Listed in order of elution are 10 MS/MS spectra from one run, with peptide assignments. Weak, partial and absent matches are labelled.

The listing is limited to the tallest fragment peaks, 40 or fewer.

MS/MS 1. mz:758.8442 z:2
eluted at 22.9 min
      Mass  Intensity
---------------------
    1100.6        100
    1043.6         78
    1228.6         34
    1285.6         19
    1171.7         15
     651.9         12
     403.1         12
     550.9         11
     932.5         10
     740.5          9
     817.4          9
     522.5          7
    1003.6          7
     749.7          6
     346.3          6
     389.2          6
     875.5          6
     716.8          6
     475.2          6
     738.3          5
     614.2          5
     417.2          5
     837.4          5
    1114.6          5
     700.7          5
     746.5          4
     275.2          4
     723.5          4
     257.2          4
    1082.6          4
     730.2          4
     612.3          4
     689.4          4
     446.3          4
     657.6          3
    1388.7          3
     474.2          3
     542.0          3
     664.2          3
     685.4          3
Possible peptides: no confident match
Neutral mass: 1515.674 Da

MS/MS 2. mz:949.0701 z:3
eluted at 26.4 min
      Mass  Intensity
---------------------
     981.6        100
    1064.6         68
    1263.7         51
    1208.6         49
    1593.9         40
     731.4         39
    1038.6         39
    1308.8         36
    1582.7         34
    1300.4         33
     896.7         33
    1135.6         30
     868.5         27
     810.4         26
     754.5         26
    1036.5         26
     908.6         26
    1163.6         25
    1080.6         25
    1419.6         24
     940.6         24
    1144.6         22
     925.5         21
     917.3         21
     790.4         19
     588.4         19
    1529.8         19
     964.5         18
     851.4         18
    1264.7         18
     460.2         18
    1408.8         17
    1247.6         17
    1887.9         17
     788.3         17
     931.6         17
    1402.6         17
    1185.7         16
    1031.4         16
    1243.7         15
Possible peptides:
* INPDRVDGNPGQYD(+57.02)TDYHPSSPDND	30%
* INPDRVDGNPGQYDTD(+57.02)YHPSSPDND	5%
* something else	65%
The site of the modification is ambiguous.
Neutral mass: 2844.188 Da
Peak assignments (best match):
| m/z | ion |
|---|---|
| 460.2 | y_4+ |
| 731.4 | y_7+ |
| 868.5 | y_8+ |
| 1031.4 | y_9+ |
| 1247.6 | y_11+ |
| 1419.6 | y_12+ |
| 1582.7 | y_13+ |
| 810.4 | b_7+ |
| 981.6 | b_9+ |
| 1135.6 | b_11+ |
| 1263.7 | b_12+ |
| 851.4 | y_8-NH3+ |
| 1402.6 | y_12-NH3+ |
| 964.5 | b_9-NH3+ |
| 1408.8 | b_13-H2O+ |
| 1264.7 | b_12+ isotope |

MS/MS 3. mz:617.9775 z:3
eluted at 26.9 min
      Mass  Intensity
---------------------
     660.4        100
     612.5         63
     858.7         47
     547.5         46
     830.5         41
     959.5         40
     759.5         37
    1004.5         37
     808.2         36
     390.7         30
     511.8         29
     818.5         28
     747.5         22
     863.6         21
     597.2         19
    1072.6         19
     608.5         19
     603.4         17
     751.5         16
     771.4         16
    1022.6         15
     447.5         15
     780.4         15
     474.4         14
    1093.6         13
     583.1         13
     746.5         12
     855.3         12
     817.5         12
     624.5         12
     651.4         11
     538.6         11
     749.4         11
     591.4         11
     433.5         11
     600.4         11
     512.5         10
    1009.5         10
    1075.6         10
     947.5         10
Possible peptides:
* AAEKNHEIEAVGEE(+57.02)LR	55%
* AAEKNHEIEAVGE(+57.02)ELR	15%
* something else	30%
The site of the modification is ambiguous.
Neutral mass: 1850.911 Da
Peak assignments (best match):
| m/z | ion |
|---|---|
| 474.4 | y_3+ |
| 603.4 | y_4+ |
| 660.4 | y_5+ |
| 759.5 | y_6+ |
| 830.5 | y_7+ |
| 959.5 | y_8+ |
| 1072.6 | y_9+ |
| 651.4 | b_6+ |
| 780.4 | b_7+ |
| 390.7 | b_7++ |
| 447.5 | b_8++ |
| 1022.6 | b_9+ |
| 511.8 | b_9++ |
| 1093.6 | b_10+ |
| 547.5 | b_10++ |
| 597.2 | b_11++ |
| 1004.5 | b_9-H2O+ |
| 1075.6 | b_10-H2O+ |

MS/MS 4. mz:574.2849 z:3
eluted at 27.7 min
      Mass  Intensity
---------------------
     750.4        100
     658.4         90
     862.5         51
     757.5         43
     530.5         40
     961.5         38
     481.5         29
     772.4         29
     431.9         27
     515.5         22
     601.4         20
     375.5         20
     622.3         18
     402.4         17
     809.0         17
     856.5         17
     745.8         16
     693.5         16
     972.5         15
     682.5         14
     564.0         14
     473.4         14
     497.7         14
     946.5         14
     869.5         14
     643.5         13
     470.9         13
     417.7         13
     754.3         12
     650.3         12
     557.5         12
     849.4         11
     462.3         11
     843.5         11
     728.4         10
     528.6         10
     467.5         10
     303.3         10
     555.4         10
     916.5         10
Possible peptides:
* TNDGRIDPVGAC(+57.02)VGMR selected as M+3	70%
* something else	30%
Neutral mass: 1719.833 Da (M+3 peak)
Peak assignments:
| m/z | ion |
|---|---|
| 462.3 | y_4+ |
| 622.3 | y_5+ |
| 693.5 | y_6+ |
| 750.4 | y_7+ |
| 849.4 | y_8+ |
| 946.5 | y_9+ |
| 809.0 | y_15++ |
| 869.5 | b_8+ |
| 772.4 | b_7+ or b_15++ |

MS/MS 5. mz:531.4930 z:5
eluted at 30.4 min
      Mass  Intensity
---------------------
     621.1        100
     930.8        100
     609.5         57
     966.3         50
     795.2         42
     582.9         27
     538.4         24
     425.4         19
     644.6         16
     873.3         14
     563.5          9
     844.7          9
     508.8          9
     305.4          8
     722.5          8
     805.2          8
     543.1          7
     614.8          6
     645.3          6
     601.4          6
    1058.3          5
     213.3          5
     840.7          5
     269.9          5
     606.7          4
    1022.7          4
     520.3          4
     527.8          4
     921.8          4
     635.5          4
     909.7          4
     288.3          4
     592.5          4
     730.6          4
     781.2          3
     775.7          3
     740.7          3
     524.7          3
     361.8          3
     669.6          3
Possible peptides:
* GGHEVTRPIRVEGAEVGDAIAIHIR selected as M+1	99%
Mods: none
Elemental formula: C114H190N38O35
Backbone bonds with an ion: 9 of 24
Neutral mass: 2652.429 Da (M+1 peak)
Peak assignments:
| m/z | ion |
|---|---|
| 288.3 | y_2+ |
| 425.4 | y_3+ |
| 213.3 | y_3++ |
| 538.4 | y_4+ |
| 269.9 | y_4++ |
| 609.5 | y_5+ |
| 305.4 | y_5++ |
| 722.5 | y_6+ |
| 361.8 | y_6++ |
| 730.6 | b_14++ |
| 795.2 | b_15++ |
| 873.3 | b_17++ |
| 930.8 | b_18++ |
| 621.1 | b_18+++ |
| 966.3 | b_19++ |
| 644.6 | b_19+++ |
| 1022.7 | b_20++ |
| 1058.3 | b_21++ |
| 592.5 | y_5-NH3+ |
| 563.5 | b_16+++ or y_16-H2O+++ |
| 844.7 | b_16++ or y_16-H2O++ |

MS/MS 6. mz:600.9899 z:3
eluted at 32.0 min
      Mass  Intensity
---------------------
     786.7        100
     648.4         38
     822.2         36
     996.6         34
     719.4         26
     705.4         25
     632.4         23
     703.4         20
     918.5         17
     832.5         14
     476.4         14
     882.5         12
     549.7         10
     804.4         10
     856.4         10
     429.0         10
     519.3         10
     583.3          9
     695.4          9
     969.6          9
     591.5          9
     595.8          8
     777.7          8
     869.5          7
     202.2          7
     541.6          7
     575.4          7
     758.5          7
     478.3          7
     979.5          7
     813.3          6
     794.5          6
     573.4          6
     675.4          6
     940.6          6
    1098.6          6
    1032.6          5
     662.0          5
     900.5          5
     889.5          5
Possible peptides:
* (+57.02)-TAGNLRDALEAGVTTVR	80%
* something else	20%
Neutral mass: 1799.948 Da
Peak assignments:
| m/z | ion |
|---|---|
| 575.4 | y_5+ |
| 632.4 | y_6+ |
| 703.4 | y_7+ |
| 832.5 | y_8+ |
| 786.7 | y_15++ |
| 822.2 | y_16++ |
| 856.4 | b_8+ |
| 429.0 | b_8++ |
| 969.6 | b_9+ |
| 1098.6 | b_10+ |
| 549.7 | b_10++ |
| 202.2 | a_2+ |
| 476.4 | y_4+ or b_9-H2O++ |

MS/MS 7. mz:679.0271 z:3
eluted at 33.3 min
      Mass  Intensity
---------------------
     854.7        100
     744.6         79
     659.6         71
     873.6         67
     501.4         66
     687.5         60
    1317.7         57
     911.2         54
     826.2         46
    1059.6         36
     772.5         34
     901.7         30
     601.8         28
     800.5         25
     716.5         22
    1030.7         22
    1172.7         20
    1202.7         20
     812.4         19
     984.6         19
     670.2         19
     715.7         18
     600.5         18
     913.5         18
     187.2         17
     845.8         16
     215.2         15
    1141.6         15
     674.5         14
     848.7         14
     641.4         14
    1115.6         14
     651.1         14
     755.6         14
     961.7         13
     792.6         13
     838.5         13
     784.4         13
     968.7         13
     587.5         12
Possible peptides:
* LTLGYGLN(+0.98)GDETISVPTKR	99%
Mods: deamidation on N8
Elemental formula: C89H147N23O31
Backbone bonds with an ion: 13 of 18
Neutral mass: 2034.059 Da
Peak assignments:
| m/z | ion |
|---|---|
| 501.4 | y_4+ |
| 600.5 | y_5+ |
| 687.5 | y_6+ |
| 800.5 | y_7+ |
| 901.7 | y_8+ |
| 1030.7 | y_9+ |
| 1202.7 | y_11+ |
| 601.8 | y_11++ |
| 1317.7 | y_12+ |
| 659.6 | y_12++ |
| 744.6 | y_14++ |
| 826.2 | y_15++ |
| 854.7 | y_16++ |
| 911.2 | y_17++ |
| 961.7 | y_18++ |
| 641.4 | y_18+++ |
| 215.2 | b_2+ |
| 587.5 | b_6-H2O+ |
| 187.2 | a_2+ |

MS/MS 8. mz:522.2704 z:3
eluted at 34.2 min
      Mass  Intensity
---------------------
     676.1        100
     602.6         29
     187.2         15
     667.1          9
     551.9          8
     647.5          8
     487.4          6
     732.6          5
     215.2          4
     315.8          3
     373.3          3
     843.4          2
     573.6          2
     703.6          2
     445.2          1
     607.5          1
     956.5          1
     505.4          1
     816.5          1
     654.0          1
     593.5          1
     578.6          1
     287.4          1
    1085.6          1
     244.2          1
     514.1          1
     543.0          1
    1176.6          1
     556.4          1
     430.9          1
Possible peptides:
* TLFTEIDD(+57.02)LRER	55%
* TLFTEIDDLRE(+57.02)R	10%
* TLFTEID(+57.02)DLRER	5%
* something else	30%
The site of the modification is ambiguous.
Neutral mass: 1563.789 Da
Peak assignments (best match):
| m/z | ion |
|---|---|
| 573.6 | y_4+ |
| 373.3 | y_5++ |
| 487.4 | y_7++ |
| 551.9 | y_8++ |
| 602.6 | y_9++ |
| 676.1 | y_10++ |
| 732.6 | y_11++ |
| 215.2 | b_2+ |
| 843.4 | y_6-NH3+ |
| 667.1 | y_10-H2O++ |
| 187.2 | a_2+ |

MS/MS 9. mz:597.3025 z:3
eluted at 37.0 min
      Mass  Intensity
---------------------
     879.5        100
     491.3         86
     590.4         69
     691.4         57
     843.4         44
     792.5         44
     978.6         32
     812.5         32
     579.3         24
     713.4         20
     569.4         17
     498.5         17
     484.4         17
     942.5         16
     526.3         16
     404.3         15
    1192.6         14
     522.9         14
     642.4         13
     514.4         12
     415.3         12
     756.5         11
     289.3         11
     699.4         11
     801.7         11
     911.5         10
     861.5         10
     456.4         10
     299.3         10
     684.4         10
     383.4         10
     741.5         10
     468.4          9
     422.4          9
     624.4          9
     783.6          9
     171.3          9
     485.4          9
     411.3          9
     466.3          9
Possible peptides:
* GIQDAIDVVSTTVSD(+57.02)GR	65%
* something else	35%
Neutral mass: 1788.886 Da
Peak assignments:
| m/z | ion |
|---|---|
| 404.3 | y_3+ |
| 491.3 | y_4+ |
| 590.4 | y_5+ |
| 691.4 | y_6+ |
| 792.5 | y_7+ |
| 879.5 | y_8+ |
| 978.6 | y_9+ |
| 1192.6 | y_11+ |
| 171.3 | b_2+ |
| 299.3 | b_3+ |
| 713.4 | b_7+ |
| 812.5 | b_8+ |
| 911.5 | b_9+ |
| 456.4 | b_9++ |
| 861.5 | y_8-H2O+ |
| 801.7 | y_15-H2O++ |
| 468.4 | b_5-NH3+ |

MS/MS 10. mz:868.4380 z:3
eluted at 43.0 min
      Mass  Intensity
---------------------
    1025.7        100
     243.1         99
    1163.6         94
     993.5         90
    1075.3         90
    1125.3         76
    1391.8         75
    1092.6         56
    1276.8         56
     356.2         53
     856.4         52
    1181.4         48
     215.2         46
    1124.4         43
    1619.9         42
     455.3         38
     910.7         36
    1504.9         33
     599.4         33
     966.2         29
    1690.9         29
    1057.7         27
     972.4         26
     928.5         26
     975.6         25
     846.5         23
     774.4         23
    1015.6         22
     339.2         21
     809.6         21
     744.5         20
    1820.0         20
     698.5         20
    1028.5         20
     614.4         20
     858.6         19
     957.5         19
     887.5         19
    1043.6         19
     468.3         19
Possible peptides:
* (+57.02)-NAIVVTEEADLDIAVHSAVMSSFK	60%
* something else	40%
Neutral mass: 2602.292 Da
Peak assignments:
| m/z | ion |
|---|---|
| 468.3 | y_4+ |
| 599.4 | y_5+ |
| 698.5 | y_6+ |
| 856.4 | y_8+ |
| 993.5 | y_9+ |
| 1092.6 | y_10+ |
| 1163.6 | y_11+ |
| 1276.8 | y_12+ |
| 1391.8 | y_13+ |
| 1504.9 | y_14+ |
| 1619.9 | y_15+ |
| 1690.9 | y_16+ |
| 1820.0 | y_17+ |
| 910.7 | y_17++ |
| 1025.7 | y_19++ |
| 1075.3 | y_20++ |
| 1124.4 | y_21++ |
| 1181.4 | y_22++ |
| 243.1 | b_2+ |
| 356.2 | b_3+ |
| 455.3 | b_4+ |
| 966.2 | y_18-H2O++ |
| 339.2 | b_3-NH3+ |
| 215.2 | a_2+ |

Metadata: Conditions of this sample: run type: fraction series; organism: Candidatus Nanohaloarchaeum antarcticus with Halorubrum lacusprofundi (enrichment co-culture); material: cells (whole cell protein extract); extract: SDS-PAGE gel slice, in-gel trypsin digest; fraction: gel slice 52-95 kDa. The digest was prepared with trypsin. Run on Orbitrap Fusion Lumos. The fragment scans are low resolution (about ±0.5 m/z).